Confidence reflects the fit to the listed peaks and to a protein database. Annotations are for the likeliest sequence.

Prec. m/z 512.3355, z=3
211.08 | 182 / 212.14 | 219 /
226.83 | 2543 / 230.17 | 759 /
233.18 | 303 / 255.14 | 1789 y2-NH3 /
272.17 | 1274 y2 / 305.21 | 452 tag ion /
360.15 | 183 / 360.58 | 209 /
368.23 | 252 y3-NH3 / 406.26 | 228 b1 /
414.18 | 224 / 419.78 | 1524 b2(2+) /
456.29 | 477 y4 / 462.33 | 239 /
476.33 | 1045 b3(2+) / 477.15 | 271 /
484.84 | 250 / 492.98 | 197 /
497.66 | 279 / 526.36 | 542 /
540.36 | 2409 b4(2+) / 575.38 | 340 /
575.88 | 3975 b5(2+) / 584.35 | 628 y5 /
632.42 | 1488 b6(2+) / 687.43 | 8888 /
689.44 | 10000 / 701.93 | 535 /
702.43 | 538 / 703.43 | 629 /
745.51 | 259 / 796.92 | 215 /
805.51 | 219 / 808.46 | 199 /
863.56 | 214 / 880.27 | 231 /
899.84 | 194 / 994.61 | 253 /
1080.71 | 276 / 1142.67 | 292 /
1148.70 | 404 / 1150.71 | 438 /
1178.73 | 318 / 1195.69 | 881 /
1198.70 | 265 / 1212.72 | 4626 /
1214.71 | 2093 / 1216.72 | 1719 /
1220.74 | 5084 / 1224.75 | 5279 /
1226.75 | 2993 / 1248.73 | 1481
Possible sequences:
* (+304.21)-TK(+304.21)LQALPR [0.99]
Modifications: a TMTpro tag on the N-terminus and a TMTpro tag on K2
Chemical formula: C57[13C]14H125N15[15N]4O17
Monoisotopic mass: 1533.9852 Da
Cleavages seen: 6 of 7
Organism: Bdellovibrio bacteriovorus
Observed mass: 1533.985 Da
Order taken from the database: P7-R8

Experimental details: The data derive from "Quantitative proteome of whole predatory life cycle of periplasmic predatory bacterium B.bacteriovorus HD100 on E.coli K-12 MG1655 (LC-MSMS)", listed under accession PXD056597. Origin (species): Bdellovibrio bacteriovorus HD100. The sample: strain: HD100 and K-12 MG1655; material: cell pellet; genotype: wild type; medium: Ca/HEPES buffer. Protease: trypsin. MS/MS acquired on Orbitrap Fusion Lumos.